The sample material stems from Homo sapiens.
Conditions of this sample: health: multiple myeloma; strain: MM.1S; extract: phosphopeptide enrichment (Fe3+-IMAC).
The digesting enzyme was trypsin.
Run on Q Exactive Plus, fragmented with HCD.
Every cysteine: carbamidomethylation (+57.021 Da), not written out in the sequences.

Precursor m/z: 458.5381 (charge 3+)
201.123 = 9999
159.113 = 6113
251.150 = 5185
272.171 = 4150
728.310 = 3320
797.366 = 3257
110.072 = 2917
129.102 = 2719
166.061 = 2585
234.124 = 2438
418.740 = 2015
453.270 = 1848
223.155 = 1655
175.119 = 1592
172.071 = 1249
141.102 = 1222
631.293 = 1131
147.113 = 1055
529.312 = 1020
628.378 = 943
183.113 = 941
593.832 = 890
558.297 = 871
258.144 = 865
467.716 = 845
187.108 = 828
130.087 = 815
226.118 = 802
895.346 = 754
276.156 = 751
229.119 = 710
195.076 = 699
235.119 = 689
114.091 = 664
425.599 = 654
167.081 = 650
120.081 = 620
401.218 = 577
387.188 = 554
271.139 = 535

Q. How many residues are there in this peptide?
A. A total of 11 residues.

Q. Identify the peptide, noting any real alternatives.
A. DLLHPS[Phospho]PEEEK, probability 0.99

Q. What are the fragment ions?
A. [(110.072, "imm(H)"), (129.102, "y1-H2O+"), (130.087, "y1-NH3+"), (147.113, "y1+"), (201.123, "a2+"), (229.119, "b2+"), (258.144, "y2-H2O+"), (276.156, "y2+"), (387.188, "y3-H2O+"), (467.716, "y8-H3PO4++"), (631.293, "y5+"), (797.366, "y7-H3PO4+"), (895.346, "y7+")]

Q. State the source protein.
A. Small ribosomal subunit protein eS27 (RPS27, P42677), residues 6 to 16.

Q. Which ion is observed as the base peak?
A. That peak, m/z 201.123, is a2+: the first 2 residues (DL), charge 1+, minus CO.